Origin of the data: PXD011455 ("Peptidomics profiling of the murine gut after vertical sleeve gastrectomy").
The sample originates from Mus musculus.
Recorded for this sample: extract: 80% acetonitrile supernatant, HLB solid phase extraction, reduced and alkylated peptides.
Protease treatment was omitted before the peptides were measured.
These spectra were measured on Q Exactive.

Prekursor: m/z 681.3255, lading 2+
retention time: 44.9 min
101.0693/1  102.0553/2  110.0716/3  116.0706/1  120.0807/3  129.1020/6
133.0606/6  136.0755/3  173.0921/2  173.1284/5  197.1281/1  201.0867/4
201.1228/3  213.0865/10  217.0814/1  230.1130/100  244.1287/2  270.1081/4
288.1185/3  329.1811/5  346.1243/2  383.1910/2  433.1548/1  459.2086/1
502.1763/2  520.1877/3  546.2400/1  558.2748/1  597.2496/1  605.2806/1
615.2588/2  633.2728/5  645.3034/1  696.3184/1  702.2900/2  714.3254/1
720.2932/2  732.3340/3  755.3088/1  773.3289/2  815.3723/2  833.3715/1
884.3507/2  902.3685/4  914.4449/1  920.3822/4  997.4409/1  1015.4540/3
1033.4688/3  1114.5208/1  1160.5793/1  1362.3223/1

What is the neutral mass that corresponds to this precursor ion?
1360.636 Da, found by subtracting 1.00728 from the m/z and multiplying the difference by 2.

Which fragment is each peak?
y1 +N 133.0606
y2 +P 230.1130
y3 +V 329.1811
b2 +AE 201.0867
b3 +S 288.1185
b9 920.3822
b10 +I 1033.4688
y2-NH3 213.0865
b3-H2O 270.1081
b4-H2O 383.1910
b8-H2O 773.3289
b9-H2O 902.3685
b10-H2O 1015.4540
b11-H2O 1114.5208
a2 173.0921
int. SI-CO 173.1284
int. VP 197.1281
int. SI 201.1228
int. ES 217.0814
int. SEE 346.1243
int. SSEE 433.1548
int. SEEI 459.2086
Imm-E 102.0553

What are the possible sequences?
AESISSSEEIVPN
ID confidence: confident, 99%

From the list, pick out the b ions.
b2, b3, b9 and b10.

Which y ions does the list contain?
y1, y2 and y3.